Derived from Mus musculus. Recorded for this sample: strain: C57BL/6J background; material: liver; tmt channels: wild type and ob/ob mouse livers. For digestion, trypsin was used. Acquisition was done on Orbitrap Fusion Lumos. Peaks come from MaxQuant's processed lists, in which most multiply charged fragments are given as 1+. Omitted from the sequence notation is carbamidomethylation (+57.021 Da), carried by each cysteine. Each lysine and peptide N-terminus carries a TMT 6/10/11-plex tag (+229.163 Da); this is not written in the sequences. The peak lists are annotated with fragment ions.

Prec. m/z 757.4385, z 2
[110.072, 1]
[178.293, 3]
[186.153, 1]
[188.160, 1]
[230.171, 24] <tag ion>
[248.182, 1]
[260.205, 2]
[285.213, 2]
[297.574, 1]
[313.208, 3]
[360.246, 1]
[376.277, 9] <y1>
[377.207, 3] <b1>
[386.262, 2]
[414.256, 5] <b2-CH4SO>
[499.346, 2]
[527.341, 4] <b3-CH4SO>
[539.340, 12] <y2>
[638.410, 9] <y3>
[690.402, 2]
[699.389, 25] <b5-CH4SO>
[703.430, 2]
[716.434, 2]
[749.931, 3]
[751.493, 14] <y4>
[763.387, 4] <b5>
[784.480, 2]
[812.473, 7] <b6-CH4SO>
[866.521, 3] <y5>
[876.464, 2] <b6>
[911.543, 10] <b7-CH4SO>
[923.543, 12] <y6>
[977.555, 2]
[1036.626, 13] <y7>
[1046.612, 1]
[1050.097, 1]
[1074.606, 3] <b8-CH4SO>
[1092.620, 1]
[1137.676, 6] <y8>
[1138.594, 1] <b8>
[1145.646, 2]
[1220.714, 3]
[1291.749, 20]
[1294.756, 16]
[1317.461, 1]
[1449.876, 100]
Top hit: M[+15.9949]TLGDIVYK
ID confidence: 0.99
PTMs: oxidation on M1
Elemental formula: C63[13C]8H118N12[15N]2O19S
Monoisotopic mass: 1512.8627 Da
Intensity explained: 48%
Protein match: Fatty acid-binding protein, liver (Fabp1, P12710)